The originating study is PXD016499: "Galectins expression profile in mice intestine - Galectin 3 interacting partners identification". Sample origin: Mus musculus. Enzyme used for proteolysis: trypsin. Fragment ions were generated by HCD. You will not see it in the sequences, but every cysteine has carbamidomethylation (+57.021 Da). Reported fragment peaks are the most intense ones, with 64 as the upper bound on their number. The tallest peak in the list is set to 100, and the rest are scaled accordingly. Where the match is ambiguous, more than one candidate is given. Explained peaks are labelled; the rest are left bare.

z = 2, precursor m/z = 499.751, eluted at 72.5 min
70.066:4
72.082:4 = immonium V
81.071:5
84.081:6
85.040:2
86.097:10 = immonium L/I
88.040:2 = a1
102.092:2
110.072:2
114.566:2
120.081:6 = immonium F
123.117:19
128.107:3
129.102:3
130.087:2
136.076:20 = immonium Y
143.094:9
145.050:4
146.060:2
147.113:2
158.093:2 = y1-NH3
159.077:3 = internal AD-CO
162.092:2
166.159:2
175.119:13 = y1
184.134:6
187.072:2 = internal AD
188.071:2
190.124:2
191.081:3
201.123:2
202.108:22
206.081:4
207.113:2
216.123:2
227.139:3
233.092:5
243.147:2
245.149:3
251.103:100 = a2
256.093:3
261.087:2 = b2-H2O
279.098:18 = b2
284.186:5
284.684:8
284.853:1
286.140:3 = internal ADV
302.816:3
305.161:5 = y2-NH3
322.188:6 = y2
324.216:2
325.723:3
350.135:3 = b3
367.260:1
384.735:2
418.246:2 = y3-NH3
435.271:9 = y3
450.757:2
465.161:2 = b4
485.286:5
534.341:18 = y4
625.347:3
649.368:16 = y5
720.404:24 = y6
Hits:
* DYADVLFR	0.99
Modifications: none; Elemental formula: C46H67N11O14; Intensity explained: 62%; Bond coverage: 6 of 7; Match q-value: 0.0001; Source protein: Lactase/phlorizin hydrolase (Lct, F8VPT3); Organism: Mus musculus; Precursor neutral mass: 997.487 Da; Order taken from the database: D1-Y2